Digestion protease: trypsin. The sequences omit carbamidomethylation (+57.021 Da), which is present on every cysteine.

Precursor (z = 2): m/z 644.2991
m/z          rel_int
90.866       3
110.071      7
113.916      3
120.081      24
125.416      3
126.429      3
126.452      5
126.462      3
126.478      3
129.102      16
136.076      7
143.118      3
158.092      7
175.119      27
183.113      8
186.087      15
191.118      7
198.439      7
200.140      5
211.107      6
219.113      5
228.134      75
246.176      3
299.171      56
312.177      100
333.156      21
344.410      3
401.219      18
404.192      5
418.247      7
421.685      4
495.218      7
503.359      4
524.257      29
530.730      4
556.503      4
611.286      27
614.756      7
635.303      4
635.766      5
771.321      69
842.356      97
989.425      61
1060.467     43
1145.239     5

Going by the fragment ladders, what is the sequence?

Precursor at m/z 644.2991 and 2+, hence neutral mass 1286.584 Da.

The y series is read from the C-terminus and starts from water plus a proton (19.018):
y1 175.119: +156.101 = R
y2 312.177: +137.058 = H
y4 524.257: +212.080 = maybe D + P; order not shown
y5 611.286: +87.029 = S
y6 771.321: +160.035 = C(+57.02)
y7 842.356: +71.035 = A
y8 989.425: +147.069 = F
y9 1060.467: +71.042 = A
What is left from the last y ion to MH+: 227.12 = maybe A + R, or L/I + N, or Q + V; order not shown

The b ions, taken from the N-terminus, build up from a proton (1.007):
b2 228.134: +227.127 = maybe A + R, or L/I + N, or Q + V; order not shown
b3 299.171: +71.037 = A

Sequence with mass gaps: [227.127 Da]AFACS[212.080 Da]HR.

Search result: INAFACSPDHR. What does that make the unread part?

The gap of 227.127 is IN, calculated 227.127.
The gap of 212.080 is PD, calculated 212.080.
Whole peptide: calculated 1286.583 Da, measured 1286.584.

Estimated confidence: firm, 99%
Explained peaks: {"imm. H": 110.071, "imm. F": 120.081, "y1-NH3": 158.092, "y1": 175.119, "int(NA)": 186.087, "int(AF-CO)": 191.118, "a2": 200.140, "b2-NH3": 211.107, "int(AF)": 219.113, "b2": 228.134, "b3": 299.171, "y2": 312.177, "int(NAF)": 333.156, "int(NAFA)": 404.192, "y7 2+": 421.685, "y8 2+": 495.218, "y4": 524.257, "y9 2+": 530.730, "y5": 611.286, "y6": 771.321, "y7": 842.356, "y8": 989.425, "y9": 1060.467}